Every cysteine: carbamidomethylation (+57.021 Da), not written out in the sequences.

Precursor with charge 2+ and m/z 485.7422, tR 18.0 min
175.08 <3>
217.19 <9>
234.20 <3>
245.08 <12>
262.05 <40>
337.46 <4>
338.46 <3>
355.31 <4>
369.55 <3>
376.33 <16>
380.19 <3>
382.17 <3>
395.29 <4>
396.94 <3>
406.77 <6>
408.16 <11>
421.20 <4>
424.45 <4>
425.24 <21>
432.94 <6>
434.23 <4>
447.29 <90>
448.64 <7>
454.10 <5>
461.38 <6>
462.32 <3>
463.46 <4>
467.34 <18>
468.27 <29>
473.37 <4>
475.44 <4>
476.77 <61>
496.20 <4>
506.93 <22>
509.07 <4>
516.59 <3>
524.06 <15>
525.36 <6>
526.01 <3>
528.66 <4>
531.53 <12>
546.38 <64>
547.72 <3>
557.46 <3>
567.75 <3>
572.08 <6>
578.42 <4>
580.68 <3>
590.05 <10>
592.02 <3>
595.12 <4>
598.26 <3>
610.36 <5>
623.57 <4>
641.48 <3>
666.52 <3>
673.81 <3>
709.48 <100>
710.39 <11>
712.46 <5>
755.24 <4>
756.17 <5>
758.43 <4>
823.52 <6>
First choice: FNYVANSR (prob. 0.99)
Modified residues: none
Chemical formula: C43H63N13O13
Precursor mass error: +3.1 ppm
Matched intensity: 61%
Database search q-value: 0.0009
Fragment annotation:
175.08: y1
234.20: a2
245.08: b2-NH3
262.05: b2 or y2
376.33: y3
408.16: b3-NH3
425.24: b3
447.29: y4
476.77: precursor-H2O++
546.38: y5
578.42: b5-NH3
709.48: y6
710.39: y6 13C
823.52: y7

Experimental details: Sample details: organism: Thraustochytrium sp; strain: ATCC 26185; material: cells; treatment: NaCl 0 g/L. The sample was digested using trypsin. The fragments were produced by CID. Fragment masses are of low resolution, good to about 0.5 m/z.